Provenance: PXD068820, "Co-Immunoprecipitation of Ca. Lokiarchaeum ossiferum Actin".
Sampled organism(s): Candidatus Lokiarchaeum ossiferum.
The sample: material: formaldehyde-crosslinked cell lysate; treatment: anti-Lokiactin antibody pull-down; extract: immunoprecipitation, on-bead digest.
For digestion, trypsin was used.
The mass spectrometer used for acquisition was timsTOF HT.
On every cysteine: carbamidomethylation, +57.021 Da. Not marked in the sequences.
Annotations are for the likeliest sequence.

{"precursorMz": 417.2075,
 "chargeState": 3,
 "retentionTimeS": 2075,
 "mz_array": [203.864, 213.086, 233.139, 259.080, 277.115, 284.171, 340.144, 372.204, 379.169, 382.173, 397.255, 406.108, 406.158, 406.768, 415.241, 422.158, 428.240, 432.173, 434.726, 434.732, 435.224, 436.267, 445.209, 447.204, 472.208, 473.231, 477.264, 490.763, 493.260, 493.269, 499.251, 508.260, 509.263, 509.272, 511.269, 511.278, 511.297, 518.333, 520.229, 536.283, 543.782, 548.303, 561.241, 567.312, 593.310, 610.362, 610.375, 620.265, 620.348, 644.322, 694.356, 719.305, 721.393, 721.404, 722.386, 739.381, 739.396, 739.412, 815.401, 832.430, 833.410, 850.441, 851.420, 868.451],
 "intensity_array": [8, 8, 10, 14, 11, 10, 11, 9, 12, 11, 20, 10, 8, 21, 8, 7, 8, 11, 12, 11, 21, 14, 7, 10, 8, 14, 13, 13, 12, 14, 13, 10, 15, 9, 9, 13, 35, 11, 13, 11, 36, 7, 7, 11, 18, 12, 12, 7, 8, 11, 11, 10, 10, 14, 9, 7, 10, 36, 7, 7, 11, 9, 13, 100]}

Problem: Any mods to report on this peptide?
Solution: Nope.

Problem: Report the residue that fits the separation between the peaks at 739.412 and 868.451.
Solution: Observed 129.039, residue mass 129.043, matched to glutamate (E).

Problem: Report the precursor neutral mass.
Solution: Subtract 1.00728 from the m/z and multiply the result by 3: 1248.601 Da.

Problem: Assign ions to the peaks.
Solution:
y2 284.171
y3 397.255
y4 511.297
y5 610.362
y6 739.412
y7 868.451
y7²⁺ 434.732
y8²⁺ 508.260
y9²⁺ 543.782
b3 382.173
y6-H2O 721.404
y6-NH3 722.386
y7-H2O 850.441
y7-NH3 851.420
y8-H2O²⁺ 499.251
FEE internal 406.158

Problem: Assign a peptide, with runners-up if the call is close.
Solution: YAFEEVNLHK 99%

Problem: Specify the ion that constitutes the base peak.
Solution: m/z 868.451 is assigned as y7, that is, the last 7 residues (EEVNLHK), charge 1+.

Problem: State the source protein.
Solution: N-acetyltransferase domain-containing protein (NEF87_002020, A0ABY6HQE9), residues 121 to 130.

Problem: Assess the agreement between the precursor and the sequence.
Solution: The calculated m/z is 417.2119, so the error is -10.6 ppm.